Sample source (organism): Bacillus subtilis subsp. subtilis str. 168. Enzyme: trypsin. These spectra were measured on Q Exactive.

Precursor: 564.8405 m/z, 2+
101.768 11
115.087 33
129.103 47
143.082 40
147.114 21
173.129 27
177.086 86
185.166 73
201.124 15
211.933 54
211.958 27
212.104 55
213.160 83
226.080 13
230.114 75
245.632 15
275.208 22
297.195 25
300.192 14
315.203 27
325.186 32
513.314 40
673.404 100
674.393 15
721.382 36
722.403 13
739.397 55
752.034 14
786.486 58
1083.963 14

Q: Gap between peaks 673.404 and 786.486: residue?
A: The gap amounts to 113.082; the matching residue is leucine or isoleucine (L/I) at residue mass 113.084.

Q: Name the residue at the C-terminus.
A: Lysine (K).

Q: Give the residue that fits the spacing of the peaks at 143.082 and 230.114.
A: The step is 87.032; serine (S) has residue mass 87.032 and matches it.

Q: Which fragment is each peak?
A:
147.11 → y1
275.21 → y2
673.40 → y7
786.49 → y8
143.08 → b2
230.11 → b3
129.10 → y1-H2O
212.10 → b3-H2O
325.19 → b4-H2O
115.09 → a2

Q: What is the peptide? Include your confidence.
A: {"AASLIGGANVKK": 0.99}

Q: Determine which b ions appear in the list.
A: b2 and b3.

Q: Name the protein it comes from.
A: Probable ATP-dependent RNA helicase YfmL (yfmL, O34750), residues 103 to 114.

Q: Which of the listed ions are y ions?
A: y1, y2, y7 and y8.

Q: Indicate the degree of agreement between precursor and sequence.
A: From the calculated m/z, 564.8404, an error of +0.2 ppm follows.